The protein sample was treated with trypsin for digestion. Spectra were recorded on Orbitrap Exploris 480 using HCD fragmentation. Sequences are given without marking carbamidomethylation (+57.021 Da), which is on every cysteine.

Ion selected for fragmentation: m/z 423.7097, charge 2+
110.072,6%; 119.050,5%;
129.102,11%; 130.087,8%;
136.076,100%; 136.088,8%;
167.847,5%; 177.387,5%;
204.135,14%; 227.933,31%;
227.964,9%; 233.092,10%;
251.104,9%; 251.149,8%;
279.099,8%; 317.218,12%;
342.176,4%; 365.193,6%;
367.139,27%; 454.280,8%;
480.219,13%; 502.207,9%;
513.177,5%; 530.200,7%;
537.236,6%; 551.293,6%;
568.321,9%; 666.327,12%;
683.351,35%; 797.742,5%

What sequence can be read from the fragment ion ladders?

The uncharged mass of the precursor at m/z 423.7097 (2+) is 845.405 Da.

Reading from the C-terminal end, the y series starts at water plus a proton (19.018):
y2 204.135: +185.117 = a gap (could be G + K, in either order)
y3 317.218: +113.083 = L/I
y4 454.280: +137.062 = H
y5 568.321: +114.041 = N
y6 683.351: +115.030 = D
Interval from the last y ion to the full peptide (MH+): 163.06 = Y

Stepping through the b ions from the N-terminus, beginning from a proton (1.007):
b2 279.099: +278.092 = a gap (could be D + Y, or F + M, or M + M(+15.99), in either order)
b4 530.200: +251.101 = a gap (could be H + N, in either order)
The gap from the last b ion to the whole peptide (MH+, less water) is 298.20, which corresponds to residues left unassigned

Sequence with mass gaps: YDNHL[185.117 Da]. L = Leu or Ile.

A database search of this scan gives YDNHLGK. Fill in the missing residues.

Gap 185.117 -> GK (185.116)
Its calculated mass is 845.403 Da, and the precursor gives 845.405.

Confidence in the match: 99%
What each peak is:
ion	m/z
imm. H	110.072
y1-18	129.102
y1-17	130.087
imm. Y	136.076
y2	204.135
a2	251.104
int HL	251.149
b2	279.099
y3	317.218
y6^2	342.176
int NHL	365.193
int DNH	367.139
y4	454.280
int DNHL	480.219
a4	502.207
b4-17	513.177
b4	530.200
y5-17	551.293
y5	568.321
y6-17	666.327
y6	683.351